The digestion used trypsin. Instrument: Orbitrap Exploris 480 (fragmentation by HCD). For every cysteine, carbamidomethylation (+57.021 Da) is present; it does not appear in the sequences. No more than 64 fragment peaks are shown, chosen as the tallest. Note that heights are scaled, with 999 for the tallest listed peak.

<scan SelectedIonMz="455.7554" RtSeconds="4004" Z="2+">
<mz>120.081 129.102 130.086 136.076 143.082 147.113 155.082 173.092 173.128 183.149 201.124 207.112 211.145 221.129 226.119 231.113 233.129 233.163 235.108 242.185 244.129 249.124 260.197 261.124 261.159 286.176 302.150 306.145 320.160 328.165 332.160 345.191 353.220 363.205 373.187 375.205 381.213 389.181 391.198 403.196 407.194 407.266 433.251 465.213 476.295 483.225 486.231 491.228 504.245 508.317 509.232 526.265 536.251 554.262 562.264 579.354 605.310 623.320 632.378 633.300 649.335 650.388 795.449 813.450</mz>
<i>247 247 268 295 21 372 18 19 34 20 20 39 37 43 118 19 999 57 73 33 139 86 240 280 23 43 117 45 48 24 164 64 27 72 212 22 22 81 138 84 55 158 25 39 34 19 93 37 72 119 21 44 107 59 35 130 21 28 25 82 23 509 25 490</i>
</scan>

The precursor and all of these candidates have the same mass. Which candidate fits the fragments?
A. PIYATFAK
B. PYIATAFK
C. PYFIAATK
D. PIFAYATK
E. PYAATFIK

Option: E; peptide: PYAATFIK. Matched b and y ions per candidate: 3 for A, 4 for B, 4 for C, 3 for D and 11 for E.

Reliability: very high, 99%
What each peak is: 233.13 [a_2] | 650.39 [y_6] | 813.45 [y_7] | 147.11 [y_1] | 136.08 [Y immonium] | 261.12 [b_2] | 130.09 [y_1-NH3] | 120.08 [F immonium] | 129.10 [y_1-H2O] | 260.20 [y_2] | 332.16 [b_3] | 407.27 [y_3] | 244.13 [int. AAT] | 391.20 [int. AATF] | 579.35 [y_5] | 508.32 [y_4] | 226.12 [int. AAT-H2O] | 302.15 [int. ATF-H2O] | 486.23 [b_5-H2O] | 249.12 [int. TF] | 403.20 [b_4] | 633.30 [b_6-H2O] | 235.11 [int. YA] | 504.25 [b_5] | 233.16 [int. FI-CO] | 407.19 [int. YAAT] | 320.16 [int. ATF] | 306.15 [int. YAA] | 221.13 [int. TF-CO] | 207.11 [int. YA-CO] | 242.19 [y_2-H2O] | 632.38 [y_6-H2O] | 261.16 [int. FI] | 375.21 [a_4] | 143.08 [int. AA] | 173.09 [int. AT] | 231.11 [int. TF-H2O] | 155.08 [int. AT-H2O]